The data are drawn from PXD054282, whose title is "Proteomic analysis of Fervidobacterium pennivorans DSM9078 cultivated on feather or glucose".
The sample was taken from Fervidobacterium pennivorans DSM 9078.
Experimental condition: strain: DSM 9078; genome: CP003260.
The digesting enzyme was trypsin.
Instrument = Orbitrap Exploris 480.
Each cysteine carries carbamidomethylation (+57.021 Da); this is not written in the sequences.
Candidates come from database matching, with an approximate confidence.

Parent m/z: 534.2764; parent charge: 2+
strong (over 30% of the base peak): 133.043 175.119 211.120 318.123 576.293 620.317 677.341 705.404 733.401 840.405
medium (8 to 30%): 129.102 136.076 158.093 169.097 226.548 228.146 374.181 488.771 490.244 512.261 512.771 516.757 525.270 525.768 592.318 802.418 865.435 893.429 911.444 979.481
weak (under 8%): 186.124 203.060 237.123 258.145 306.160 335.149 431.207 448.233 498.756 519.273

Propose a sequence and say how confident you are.
ARYTGALCR (confidence 99%)

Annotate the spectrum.
175.119 y1 +R
335.149 y2 +C
448.233 y3 +L
519.273 y4 +A
576.293 y5 +G
677.341 y6 +T
840.405 y7 +Y
498.756 y8²⁺ +R
228.146 b2 +AR
620.317 b6
733.401 b7 +L
893.429 b8 +C
158.093 y1-NH3
318.123 y2-NH3
431.207 y3-NH3
979.481 y8-NH3
490.244 y8-NH3²⁺
211.120 b2-NH3
374.181 b3-NH3
592.318 a6
705.404 a7
865.435 a8
525.270 parent-H2O²⁺
525.768 parent-NH3²⁺
133.043 imm(C(cam))
136.076 imm(Y)

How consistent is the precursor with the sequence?
The computed m/z is 534.2744; the error is therefore +3.8 ppm.